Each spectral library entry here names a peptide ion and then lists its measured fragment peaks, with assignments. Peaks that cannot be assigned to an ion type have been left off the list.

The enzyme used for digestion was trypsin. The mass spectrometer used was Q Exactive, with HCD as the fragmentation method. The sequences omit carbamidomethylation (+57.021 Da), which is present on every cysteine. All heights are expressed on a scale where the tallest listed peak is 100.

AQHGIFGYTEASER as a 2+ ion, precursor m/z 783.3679
110.071[69] <imm H>
120.081[4] <imm F>
167.092[4] <HG-CO internal>
175.119[23] <y1>
183.076[8] <b2-NH3>
195.087[45] <HG internal>
200.103[9] <b2>
308.171[25] <HGI internal>
319.151[27] <b3-H2O>
337.161[36] <b3>
377.156[5] <b4-NH3>
394.183[34] <b4>
455.239[6] <HGIF internal>
462.228[16] <y4>
479.271[13] <a5>
507.267[22] <b5>
654.332[5] <b6>
674.816[7] <y12-H2O++>
675.318[9] <y12-H2O++ isotope>
683.822[71] <y12++>
692.319[13] <y6>
739.344[7] <y13-NH3++>
855.383[8] <y7>
912.404[48] <y8>
1059.473[96] <y9>
1172.556[30] <y10>
1229.578[100] <y11>
1366.638[20] <y12>
Certainty: 99%

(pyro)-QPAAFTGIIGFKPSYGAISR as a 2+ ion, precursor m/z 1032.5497
175.119[11] <y1>
249.123[9] <FT internal>
252.134[32] <a3>
262.151[8] <y2>
280.128[9] <b3>
288.134[6] <FTG-H2O internal>
306.144[7] <FTG internal>
323.171[41] <a4>
351.166[93] <b4>
375.234[5] <y3>
470.239[20] <a5>
498.234[60] <b5>
503.293[11] <y5>
581.271[25] <b6-H2O>
599.282[34] <b6>
638.292[56] <b7-H2O>
648.358[10] <y12++>
656.303[21] <b7>
666.355[5] <y6>
733.411[8] <y14++>
741.392[6] <a8>
753.387[5] <y7>
769.386[18] <b8>
783.935[10] <y15++>
850.440[100] <y8>
857.470[6] <y16++>
857.970[8] <y16++ isotope>
978.535[33] <y9>
1024.044[8] <parent-NH3++>
1125.604[18] <y10>
1165.599[5] <y11-NH3>
1182.625[93] <y11>
1295.710[74] <y12>
1408.794[10] <y13>
1465.815[43] <y14>
1566.862[33] <y15>
1713.927[6] <y16>
Certainty: 99%

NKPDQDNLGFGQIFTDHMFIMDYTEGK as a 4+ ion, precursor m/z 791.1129
226.118[65] <b2-NH3>
243.145[34] <b2>
261.159[24] <IF internal>
315.166[37] <y3-H2O>
333.155[31] <FGQ internal>
333.176[31] <y3>
341.145[27] <b6-NH3++>
434.224[48] <y4>
456.172[46] <PDQD internal>
570.215[51] <PDQDN internal>
597.288[64] <y5>
683.297[31] <PDQDNL internal>
698.307[31] <b6>
712.315[38] <y6>
812.352[100] <b7>
843.356[56] <y7>
867.877[57] <y14++>
924.417[47] <y15++>
956.437[38] <y8>
982.457[52] <b9>
1016.959[56] <y17++>
1103.506[53] <y9>
1119.003[46] <y19++>
1234.546[26] <y10>
1734.745[24] <y14>
Certainty: 99%